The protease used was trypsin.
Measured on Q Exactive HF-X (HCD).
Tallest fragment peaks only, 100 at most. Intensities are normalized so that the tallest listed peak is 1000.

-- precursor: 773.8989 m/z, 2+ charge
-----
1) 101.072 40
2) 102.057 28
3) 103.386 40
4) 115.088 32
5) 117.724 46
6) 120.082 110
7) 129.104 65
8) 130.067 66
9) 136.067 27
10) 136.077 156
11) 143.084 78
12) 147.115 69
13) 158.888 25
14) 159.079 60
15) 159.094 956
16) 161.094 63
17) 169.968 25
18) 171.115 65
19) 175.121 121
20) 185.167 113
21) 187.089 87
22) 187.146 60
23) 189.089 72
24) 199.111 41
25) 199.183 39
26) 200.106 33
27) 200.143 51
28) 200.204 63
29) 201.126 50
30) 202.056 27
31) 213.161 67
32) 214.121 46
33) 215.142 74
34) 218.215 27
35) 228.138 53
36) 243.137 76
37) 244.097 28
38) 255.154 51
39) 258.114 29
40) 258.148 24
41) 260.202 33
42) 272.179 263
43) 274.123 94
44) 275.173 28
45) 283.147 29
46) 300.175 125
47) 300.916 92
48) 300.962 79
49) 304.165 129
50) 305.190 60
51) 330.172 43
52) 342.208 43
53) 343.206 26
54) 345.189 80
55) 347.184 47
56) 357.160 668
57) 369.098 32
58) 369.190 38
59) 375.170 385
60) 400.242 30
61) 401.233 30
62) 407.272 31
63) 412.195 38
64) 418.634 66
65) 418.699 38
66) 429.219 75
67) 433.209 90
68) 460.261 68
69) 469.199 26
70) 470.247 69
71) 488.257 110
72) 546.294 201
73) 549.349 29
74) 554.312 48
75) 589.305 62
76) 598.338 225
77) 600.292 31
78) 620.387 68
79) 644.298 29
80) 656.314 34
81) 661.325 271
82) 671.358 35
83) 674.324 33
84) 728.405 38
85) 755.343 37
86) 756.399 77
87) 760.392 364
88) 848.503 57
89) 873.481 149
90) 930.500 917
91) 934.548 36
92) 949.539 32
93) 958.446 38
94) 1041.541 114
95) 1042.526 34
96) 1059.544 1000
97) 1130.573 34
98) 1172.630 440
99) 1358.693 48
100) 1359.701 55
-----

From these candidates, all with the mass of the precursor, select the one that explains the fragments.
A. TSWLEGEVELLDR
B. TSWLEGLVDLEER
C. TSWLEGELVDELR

Answer B: TSWLEGLVDLEER.

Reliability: 99%
Peaks accounted for: imm. E 102.057; imm. W 159.094; a2 161.094; internal GL 171.115; y1 175.121; internal LV-CO 185.167; b2 189.089; internal LV 213.161; internal LE-CO 215.142; internal LE 243.137; internal WL-CO 272.179; internal SW 274.123; internal WL 300.175; y2 304.165; b3-H2O 357.160; b3 375.170; internal WLE 429.219; y3 433.209; a4 460.261; b4-H2O 470.247; b4 488.257; y4 546.294; y5-NH3 644.298; b6-H2O 656.314; y5 661.325; b6 674.324; y6 760.392; y7 873.481; y8 930.500; y9-H2O 1041.541; y9-NH3 1042.526; y9 1059.544; y10 1172.630